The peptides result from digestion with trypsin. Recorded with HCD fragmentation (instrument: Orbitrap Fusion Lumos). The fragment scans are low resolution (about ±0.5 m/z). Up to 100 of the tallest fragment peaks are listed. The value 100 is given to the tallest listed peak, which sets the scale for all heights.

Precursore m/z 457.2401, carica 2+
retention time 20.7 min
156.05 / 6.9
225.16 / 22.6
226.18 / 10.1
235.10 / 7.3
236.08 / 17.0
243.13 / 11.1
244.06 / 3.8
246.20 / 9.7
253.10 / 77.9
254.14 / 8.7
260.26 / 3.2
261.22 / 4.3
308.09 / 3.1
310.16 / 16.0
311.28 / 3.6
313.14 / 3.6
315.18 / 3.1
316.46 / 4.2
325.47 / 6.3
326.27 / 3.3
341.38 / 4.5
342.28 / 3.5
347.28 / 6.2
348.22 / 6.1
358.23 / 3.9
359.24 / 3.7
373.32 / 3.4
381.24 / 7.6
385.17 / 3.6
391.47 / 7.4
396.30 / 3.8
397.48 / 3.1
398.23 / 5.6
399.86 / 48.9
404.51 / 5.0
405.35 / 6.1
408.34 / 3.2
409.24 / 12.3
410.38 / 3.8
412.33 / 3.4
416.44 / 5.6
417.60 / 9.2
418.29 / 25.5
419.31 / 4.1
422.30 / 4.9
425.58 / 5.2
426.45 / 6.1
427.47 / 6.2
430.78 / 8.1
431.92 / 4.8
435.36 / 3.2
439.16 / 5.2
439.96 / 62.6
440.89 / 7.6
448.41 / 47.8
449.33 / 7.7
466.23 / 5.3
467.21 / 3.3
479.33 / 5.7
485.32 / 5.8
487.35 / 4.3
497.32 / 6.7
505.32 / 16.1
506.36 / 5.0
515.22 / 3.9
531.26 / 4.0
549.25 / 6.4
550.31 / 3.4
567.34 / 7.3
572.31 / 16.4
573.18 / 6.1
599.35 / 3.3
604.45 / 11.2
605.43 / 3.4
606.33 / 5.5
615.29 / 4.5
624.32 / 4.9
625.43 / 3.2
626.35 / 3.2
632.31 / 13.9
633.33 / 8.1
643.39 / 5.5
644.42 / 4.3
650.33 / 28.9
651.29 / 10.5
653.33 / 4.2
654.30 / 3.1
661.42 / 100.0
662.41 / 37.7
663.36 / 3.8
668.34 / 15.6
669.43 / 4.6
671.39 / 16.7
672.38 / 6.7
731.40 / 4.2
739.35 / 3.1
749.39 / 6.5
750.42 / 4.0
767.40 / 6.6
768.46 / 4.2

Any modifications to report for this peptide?
No, nothing to report.

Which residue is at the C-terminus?
Lysine (K).

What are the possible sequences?
DHGVGTTVK
Confidence in the match: high, 99%
Next best: -

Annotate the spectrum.
225.16 is a2; 235.10 is b2-H2O; 236.08 is b2-NH3; 246.20 is y2; 253.10 is b2; 310.16 is b3; 347.28 is y3; 399.86 is y8++; 409.24 is b4; 410.38 is b4 M+1; 466.23 is b5; 487.35 is y5-H2O; 505.32 is y5; 506.36 is y5 M+1; 549.25 is b6-H2O; 567.34 is b6; 604.45 is y6; 605.43 is y6 M+1; 643.39 is y7-H2O; 650.33 is b7-H2O; 651.29 is b7-H2O M+1; 661.42 is y7; 662.41 is y7 M+1; 668.34 is b7; 669.43 is b7 M+1; 749.39 is b8-H2O; 750.42 is b8-H2O M+1; 767.40 is b8; 768.46 is b8 M+1

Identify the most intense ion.
Ion: y7. m/z: 661.42. Corresponds to the last 7 residues (GVGTTVK), charge 1+.